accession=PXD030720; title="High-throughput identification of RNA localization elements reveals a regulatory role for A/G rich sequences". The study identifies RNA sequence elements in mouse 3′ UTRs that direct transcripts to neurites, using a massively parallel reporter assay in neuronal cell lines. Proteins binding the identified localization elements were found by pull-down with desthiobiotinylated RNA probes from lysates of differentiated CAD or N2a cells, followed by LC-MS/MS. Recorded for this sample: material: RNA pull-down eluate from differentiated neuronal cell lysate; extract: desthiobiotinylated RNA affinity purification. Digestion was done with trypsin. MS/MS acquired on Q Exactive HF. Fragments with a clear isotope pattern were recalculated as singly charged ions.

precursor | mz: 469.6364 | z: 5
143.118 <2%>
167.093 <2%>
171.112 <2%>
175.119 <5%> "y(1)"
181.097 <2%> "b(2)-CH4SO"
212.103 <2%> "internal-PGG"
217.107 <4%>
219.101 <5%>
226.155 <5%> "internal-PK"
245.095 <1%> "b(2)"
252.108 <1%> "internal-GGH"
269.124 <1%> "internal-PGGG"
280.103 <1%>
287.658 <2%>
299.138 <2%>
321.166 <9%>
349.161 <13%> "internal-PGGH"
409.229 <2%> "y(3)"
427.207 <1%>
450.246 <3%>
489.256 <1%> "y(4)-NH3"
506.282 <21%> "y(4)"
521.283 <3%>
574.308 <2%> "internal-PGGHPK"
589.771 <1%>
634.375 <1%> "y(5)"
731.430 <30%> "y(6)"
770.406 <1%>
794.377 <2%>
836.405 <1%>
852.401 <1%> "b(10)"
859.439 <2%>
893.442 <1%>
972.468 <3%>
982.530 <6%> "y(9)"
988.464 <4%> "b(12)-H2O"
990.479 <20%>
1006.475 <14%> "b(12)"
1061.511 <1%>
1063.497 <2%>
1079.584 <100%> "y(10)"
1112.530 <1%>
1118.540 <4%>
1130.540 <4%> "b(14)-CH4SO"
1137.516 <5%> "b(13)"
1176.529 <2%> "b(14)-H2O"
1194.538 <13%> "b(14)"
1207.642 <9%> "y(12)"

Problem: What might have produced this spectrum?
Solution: M(ox)PGGPKPGGGPGMGAPGGHPKPPHR
Confidence: good, 90%
Next best: n/a

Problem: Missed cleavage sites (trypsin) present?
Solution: Zero.

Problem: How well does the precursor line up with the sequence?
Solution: Calc. m/z 469.6368, error -0.9 ppm.